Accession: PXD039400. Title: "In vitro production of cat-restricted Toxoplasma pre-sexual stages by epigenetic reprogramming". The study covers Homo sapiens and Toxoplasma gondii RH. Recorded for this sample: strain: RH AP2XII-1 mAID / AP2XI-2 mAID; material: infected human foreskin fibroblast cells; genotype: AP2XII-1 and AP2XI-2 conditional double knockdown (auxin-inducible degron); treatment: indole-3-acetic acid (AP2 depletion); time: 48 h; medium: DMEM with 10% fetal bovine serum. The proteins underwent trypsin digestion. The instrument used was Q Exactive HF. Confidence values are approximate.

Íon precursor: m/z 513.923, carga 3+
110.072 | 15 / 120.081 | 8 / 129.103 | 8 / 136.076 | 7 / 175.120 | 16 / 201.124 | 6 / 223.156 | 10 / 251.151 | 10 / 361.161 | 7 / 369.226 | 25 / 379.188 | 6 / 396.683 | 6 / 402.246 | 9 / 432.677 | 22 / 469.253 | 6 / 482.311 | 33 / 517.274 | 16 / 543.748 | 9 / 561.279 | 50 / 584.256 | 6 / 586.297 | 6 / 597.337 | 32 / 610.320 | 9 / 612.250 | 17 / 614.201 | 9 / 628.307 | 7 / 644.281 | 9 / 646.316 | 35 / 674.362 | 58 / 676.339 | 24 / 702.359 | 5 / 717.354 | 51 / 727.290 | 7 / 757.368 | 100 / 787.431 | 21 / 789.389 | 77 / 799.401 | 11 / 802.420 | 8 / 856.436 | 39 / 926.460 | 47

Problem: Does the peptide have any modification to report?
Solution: Yes. To report: oxidation on M5.

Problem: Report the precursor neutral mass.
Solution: 1538.747 Da, where the mass equals 3 times (m/z − 1.00728).

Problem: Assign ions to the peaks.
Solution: y6 717.354, y5 646.316, b6 676.339, y1 175.120, y4 517.274, y3 402.246, Imm-F 120.081, y5-H2O 628.307

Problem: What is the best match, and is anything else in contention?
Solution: {"KLTEM[Oxidation]GFAEDQVR": "confident, 99%"}

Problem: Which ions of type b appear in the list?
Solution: b6.

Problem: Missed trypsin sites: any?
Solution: Count: 1. Location: after K1.

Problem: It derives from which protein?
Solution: Ubiquitin-conjugating enzyme subfamily protein (TGVEG_235450, A0A125YIF0, Toxoplasma gondii), residues 183 to 195 (shared; other genes: 1).